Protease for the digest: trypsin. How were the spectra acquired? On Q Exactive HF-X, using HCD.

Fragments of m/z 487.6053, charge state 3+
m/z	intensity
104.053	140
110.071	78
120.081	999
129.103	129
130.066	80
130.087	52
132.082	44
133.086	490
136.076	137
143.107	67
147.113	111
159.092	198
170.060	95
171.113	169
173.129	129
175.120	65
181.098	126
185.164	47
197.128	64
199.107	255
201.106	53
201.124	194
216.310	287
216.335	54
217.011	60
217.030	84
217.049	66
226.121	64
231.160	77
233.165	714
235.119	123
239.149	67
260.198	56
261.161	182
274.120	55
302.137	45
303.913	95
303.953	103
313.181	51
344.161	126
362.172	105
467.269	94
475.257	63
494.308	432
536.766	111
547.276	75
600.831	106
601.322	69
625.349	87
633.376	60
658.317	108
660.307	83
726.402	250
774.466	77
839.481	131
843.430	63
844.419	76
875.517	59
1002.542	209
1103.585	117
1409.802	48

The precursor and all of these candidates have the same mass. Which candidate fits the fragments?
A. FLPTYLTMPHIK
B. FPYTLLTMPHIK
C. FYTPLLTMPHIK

A. Matched b and y fragment ions: 11 for A, 7 for B and 7 for C.

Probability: 99%
Marked peaks:
- imm M, 104.053
- imm H, 110.071
- imm F, 120.081
- y1-H2O, 129.103
- y1-NH3, 130.087
- imm Y, 136.076
- y1, 147.113
- internal-PT-CO, 171.113
- internal-PT-H2O, 181.098
- internal-PT, 199.107
- a2, 233.165
- internal-PH, 235.119
- y4-NH3++, 239.149
- y2, 260.198
- b2, 261.161
- y5++, 313.181
- internal-PTY-H2O, 344.161
- internal-PTY, 362.172
- internal-LPTY, 475.257
- y4, 494.308
- y10++, 600.831
- y5, 625.349
- y6, 726.402
- y7, 839.481
- y8, 1002.542
- y9, 1103.585